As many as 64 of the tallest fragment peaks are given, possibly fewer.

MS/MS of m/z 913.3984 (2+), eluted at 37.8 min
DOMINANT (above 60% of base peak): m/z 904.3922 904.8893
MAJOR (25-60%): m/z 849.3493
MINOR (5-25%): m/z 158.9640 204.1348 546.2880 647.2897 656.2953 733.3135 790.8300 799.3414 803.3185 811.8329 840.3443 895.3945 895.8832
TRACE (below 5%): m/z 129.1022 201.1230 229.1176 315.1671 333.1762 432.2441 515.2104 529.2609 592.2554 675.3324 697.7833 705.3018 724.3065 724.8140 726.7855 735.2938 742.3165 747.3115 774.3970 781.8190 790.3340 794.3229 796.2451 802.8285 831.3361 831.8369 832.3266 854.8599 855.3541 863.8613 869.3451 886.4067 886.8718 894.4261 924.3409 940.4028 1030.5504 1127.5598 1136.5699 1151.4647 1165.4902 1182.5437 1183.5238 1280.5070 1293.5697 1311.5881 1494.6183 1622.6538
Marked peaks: 204.1348: y2; 333.1762: y3; 432.2441: y4; 546.2880: y5; 675.3324: y6; 774.3970: y7; 1030.5504: y9; 1311.5881: y11; 656.2953: y11(2+); 742.3165: y13(2+); 799.3414: y14(2+); 863.8613: y15(2+); 229.1176: b2; 515.2104: b5; 796.2451: b7; 924.3409: b8; 1151.4647: b10; 1280.5070: b11; 697.7833: b12(2+); 747.3115: b13(2+); 1622.6538: b14; 811.8329: b14(2+); 840.3443: b15(2+); 129.1022: y1-18; 529.2609: y5-17; 1127.5598: y10-17; 1293.5697: y11-18; 647.2897: y11-18(2+); 705.3018: y12-17(2+); 733.3135: y13-18(2+); 790.3340: y14-18(2+); 790.8300: y14-17(2+); 854.8599: y15-18(2+); 855.3541: y15-17(2+); 802.8285: b14-18(2+); 803.3185: b14-17(2+); 831.3361: b15-18(2+); 831.8369: b15-17(2+); 201.1230: a2; 315.1671: a3; 904.3922: prec-18(2+); 904.8893: prec-17(2+)
Top hit: VENGDENKQVENVEGK and a calcium ion in place of two protons (+37.947 Da), position not fixed by the fragments, probable

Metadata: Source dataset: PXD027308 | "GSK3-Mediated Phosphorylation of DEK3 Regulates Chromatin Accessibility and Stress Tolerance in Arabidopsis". The sample comes from Arabidopsis thaliana. Sample conditions: material: seedling nuclei; time: 10 days old; genotype: DEK3-GFP wild type; treatment: GFP immunoprecipitation; extract: anti-GFP pull-down of cross-linked nuclear extract. Protease used: trypsin. The instrument in this experiment was Q Exactive; ions were fragmented by HCD.